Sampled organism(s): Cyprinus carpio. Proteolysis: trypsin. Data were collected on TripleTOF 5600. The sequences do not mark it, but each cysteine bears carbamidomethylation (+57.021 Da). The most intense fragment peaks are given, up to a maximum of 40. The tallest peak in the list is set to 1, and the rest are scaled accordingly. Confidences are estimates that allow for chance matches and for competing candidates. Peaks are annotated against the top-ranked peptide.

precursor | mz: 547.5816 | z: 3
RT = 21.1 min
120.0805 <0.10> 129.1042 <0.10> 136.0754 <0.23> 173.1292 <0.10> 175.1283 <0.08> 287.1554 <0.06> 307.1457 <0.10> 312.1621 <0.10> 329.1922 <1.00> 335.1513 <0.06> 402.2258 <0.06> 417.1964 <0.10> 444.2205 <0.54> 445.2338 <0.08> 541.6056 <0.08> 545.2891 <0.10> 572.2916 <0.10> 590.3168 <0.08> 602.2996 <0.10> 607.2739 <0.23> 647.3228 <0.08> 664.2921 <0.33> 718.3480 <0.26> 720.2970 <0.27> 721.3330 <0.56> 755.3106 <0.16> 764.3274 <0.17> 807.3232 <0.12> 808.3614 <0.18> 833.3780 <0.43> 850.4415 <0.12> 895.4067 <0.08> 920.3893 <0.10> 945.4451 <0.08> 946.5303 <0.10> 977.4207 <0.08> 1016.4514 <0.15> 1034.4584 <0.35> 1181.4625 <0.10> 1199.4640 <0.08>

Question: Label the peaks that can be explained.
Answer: [(329.1922, "y3 +GPR"), (444.2205, "y4 +D"), (607.2739, "y5 +Y"), (664.2921, "y6 +G"), (721.3330, "y7 +G"), (808.3614, "y8 +S"), (764.3274, "y14^2+"), (718.3480, "b6"), (833.3780, "b7 +D"), (417.1964, "b7^2+"), (977.4207, "b9 +SG"), (1034.4584, "b10 +G"), (312.1621, "y3-17"), (755.3106, "y14-18^2+"), (572.2916, "b5-17"), (1016.4514, "b10-18"), (120.0805, "F immonium"), (136.0754, "Y immonium")]

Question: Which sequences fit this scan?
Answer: IFRDGEDSGGYDGPR 0.99

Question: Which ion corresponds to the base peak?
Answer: m/z 329.1922 represents y3, namely the last 3 residues (GPR), charge 1+.

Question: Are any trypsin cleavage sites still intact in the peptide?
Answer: It contains 1, located after R3.

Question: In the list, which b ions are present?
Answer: b6, b7, b9 and b10.

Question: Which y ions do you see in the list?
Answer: y3, y4, y5, y6, y7, y8 and y14.